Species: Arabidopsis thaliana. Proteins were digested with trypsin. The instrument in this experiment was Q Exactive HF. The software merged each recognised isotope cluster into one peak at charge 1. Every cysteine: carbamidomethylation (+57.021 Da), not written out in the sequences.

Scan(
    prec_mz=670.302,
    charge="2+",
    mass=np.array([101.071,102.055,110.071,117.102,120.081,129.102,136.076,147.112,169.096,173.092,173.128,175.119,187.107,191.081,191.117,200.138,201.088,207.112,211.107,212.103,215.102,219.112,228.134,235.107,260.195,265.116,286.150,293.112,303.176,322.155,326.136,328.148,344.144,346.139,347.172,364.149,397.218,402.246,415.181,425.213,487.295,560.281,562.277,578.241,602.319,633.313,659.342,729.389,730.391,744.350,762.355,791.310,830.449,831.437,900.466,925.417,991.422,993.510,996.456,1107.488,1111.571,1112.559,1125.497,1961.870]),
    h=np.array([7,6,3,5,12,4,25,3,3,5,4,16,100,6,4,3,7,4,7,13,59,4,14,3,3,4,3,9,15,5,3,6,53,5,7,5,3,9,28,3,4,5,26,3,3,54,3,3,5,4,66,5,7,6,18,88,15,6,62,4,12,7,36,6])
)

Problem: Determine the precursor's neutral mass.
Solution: 1338.589 Da [(m/z − 1.00728) × 2].

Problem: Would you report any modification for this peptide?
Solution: No, there is none to report.

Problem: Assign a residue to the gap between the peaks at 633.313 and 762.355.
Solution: The match is glutamate (E): gap 129.042, residue mass 129.043.

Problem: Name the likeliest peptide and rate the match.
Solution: DVEAYEACVQR (prob. 0.99)

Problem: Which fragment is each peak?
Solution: 101.07 = immonium Q, 102.06 = immonium E, 136.08 = immonium Y, 173.09 = int. EA-CO, 175.12 = y1+, 187.11 = a2+, 200.14 = int. VQ-CO, 201.09 = int. EA, 207.11 = int. AY-CO, 215.10 = b2+, 228.13 = int. VQ, 235.11 = int. AY, 265.12 = int. YE-CO, 286.15 = y2-NH3+, 293.11 = int. YE, 303.18 = y2+, 326.14 = b3-H2O+, 344.14 = b3+, 346.14 = int. EAY-H2O, 364.15 = int. EAY, 402.25 = y3+, 415.18 = b4+, 562.28 = y4+, 578.24 = b5+, 633.31 = y5+, 744.35 = y6-H2O+, 762.36 = y6+, 925.42 = y7+, 996.46 = y8+, 1107.49 = y9-H2O+, 1125.50 = y9+

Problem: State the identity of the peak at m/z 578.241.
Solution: The m/z 578.241 peak is b5+, meaning the first 5 residues (DVEAY), charge 1+.

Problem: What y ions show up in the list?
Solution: y1, y2, y3, y4, y5, y6, y7, y8 and y9.